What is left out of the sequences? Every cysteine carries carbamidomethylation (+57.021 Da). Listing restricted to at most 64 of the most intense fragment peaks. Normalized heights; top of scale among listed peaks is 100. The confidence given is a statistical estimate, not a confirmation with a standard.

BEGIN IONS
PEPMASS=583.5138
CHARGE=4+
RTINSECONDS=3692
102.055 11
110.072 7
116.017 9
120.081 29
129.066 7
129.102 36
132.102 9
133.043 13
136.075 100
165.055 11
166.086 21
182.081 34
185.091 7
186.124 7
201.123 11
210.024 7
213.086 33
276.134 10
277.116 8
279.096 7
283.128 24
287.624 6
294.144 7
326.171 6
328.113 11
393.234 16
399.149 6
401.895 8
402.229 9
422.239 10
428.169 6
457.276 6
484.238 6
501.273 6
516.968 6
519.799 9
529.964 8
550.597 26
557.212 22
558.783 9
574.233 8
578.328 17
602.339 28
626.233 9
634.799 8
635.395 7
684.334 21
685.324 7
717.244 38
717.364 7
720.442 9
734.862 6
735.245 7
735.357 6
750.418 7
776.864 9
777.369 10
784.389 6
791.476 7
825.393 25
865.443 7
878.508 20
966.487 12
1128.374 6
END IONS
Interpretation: ECRECYDDPDISAGKIKQF - 0.99
Error: -2.0 ppm; Share of listed intensity explained: 45%; Cleavages seen: 8 of 18; Source protein: Ubiquitin carboxyl-terminal hydrolase CYLD (CYLD, Q9NQC7); Protein positions: 798-816; Measured neutral mass: 2330.026 Da; Order not fixed by the main ion series: E1-Y6, P9-I11, G14-I16
Annotated peaks: {"166.086": "y1", "294.144": "y2", "422.239": "y3", "720.442": "y6", "791.476": "y7", "878.508": "y8", "602.339": "y11(2+)", "401.895": "y11(3+)", "717.364": "y13(2+)", "1128.374": "b8", "276.134": "y2-H2O", "277.116": "y2-NH3", "428.169": "b3-H2O", "557.212": "b4-H2O", "717.244": "b5-H2O", "102.055": "a1", "326.171": "int. PDI", "328.113": "int. DDP", "484.238": "int. PDISA", "120.081": "F immonium", "133.043": "C(cam) immonium", "136.075": "Y immonium", "402.229": "y11(3+) 13C"}

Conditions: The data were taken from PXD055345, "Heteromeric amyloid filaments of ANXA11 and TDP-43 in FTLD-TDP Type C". Origin (species): Homo sapiens. Experimental condition: material: prefrontal cortex, sarkosyl-insoluble filament extract; clinical group: FTLD-TDP type C; extract: sarkosyl-insoluble, chymotrypsin digest; fraction: 1. Enzyme used for proteolysis: chymotrypsin. The measurements used Q Exactive Plus as the mass spectrometer and HCD for fragmentation.